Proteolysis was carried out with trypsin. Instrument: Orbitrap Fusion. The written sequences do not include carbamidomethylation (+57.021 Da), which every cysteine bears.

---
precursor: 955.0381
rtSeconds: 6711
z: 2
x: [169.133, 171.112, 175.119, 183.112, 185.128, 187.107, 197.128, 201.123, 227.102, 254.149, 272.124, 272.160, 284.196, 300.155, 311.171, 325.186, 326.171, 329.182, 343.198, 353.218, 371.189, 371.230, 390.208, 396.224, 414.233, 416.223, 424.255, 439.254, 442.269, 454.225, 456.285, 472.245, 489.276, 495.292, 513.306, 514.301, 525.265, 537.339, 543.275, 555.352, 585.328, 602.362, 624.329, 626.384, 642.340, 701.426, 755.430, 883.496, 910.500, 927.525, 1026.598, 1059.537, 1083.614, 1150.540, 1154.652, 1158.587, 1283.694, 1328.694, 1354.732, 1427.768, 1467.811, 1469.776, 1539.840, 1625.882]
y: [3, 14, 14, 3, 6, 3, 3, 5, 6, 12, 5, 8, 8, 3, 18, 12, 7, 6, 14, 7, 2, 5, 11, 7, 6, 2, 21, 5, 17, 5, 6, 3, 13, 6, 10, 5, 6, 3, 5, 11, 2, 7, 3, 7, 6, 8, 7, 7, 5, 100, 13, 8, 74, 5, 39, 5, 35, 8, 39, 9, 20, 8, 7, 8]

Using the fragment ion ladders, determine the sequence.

The 2+ precursor ion, m/z 955.0381, has neutral mass 1908.062 Da.

Reading the y ions from the C-terminus, with water plus a proton (19.018) as the start:
y1 175.119: +156.101 = R
y3 390.208: +215.089 = a gap that could be N + T, or Q + S
y4 489.276: +99.068 = V
y5 602.362: +113.086 = L/I
y6 701.426: +99.064 = V
y8 927.525: +226.099 = a gap that could be E + P
y9 1026.598: +99.073 = V
y10 1083.614: +57.016 = G
y11 1154.652: +71.038 = A
y12 1283.694: +129.042 = E
y13 1354.732: +71.038 = A
y14 1467.811: +113.079 = L/I
y16 1625.882: +158.071 = a gap that could be A + S, or G + T
Interval from the last y ion to the full peptide (MH+): 283.19 = a stretch of undetermined residues

The b series is read from the N-terminus and starts from a proton (1.007):
b2 171.112: +170.105 = a gap that could be A + V, or G + L/I
b3 284.196: +113.084 = L/I
b4 371.230: +87.034 = S
b5 442.269: +71.039 = A
b6 555.352: +113.083 = L/I
b7 626.384: +71.032 = A
b8 755.430: +129.046 = E
b? 883.496: +128.066 = a gap that could be Q, or A + G

Putting the steps together: (170.105 Da)LSALAEAGV(226.099 Da)VLV(215.089 Da)R. This is not a full sequence. Any L could be I.

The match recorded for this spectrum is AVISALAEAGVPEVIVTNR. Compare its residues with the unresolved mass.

AV accounts for the 170.105 gap (calc. 170.106).
PE accounts for the 226.099 gap (calc. 226.095).
TN accounts for the 215.089 gap (calc. 215.091).
Total: 1908.068 Da calculated, 1908.062 Da from the precursor.

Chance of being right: 0.99
Identified fragments: 175.119 y1+, 390.208 y3+, 489.276 y4+, 602.362 y5+, 701.426 y6+, 927.525 y8+, 1026.598 y9+, 1083.614 y10+, 1154.652 y11+, 1283.694 y12+, 1354.732 y13+, 1467.811 y14+, 1625.882 y16+, 171.112 b2+, 284.196 b3+, 371.230 b4+, 442.269 b5+, 555.352 b6+, 626.384 b7+, 755.430 b8+, 883.496 b10+, 472.245 y4-NH3+, 585.328 y5-NH3+, 910.500 y8-NH3+, 353.218 b4-H2O+, 424.255 b5-H2O+, 537.339 b6-H2O+, 169.133 int(VP-CO), 183.112 int(IS-H2O), 185.128 int(AL), 197.128 int(VP), 201.123 int(IS), 227.102 int(PE), 254.149 int(GVP), 272.124 int(AEA), 272.160 int(ISA), 325.186 int(AGVP), 326.171 int(VPE), 343.198 int(SALA), 439.254 int(PEVI)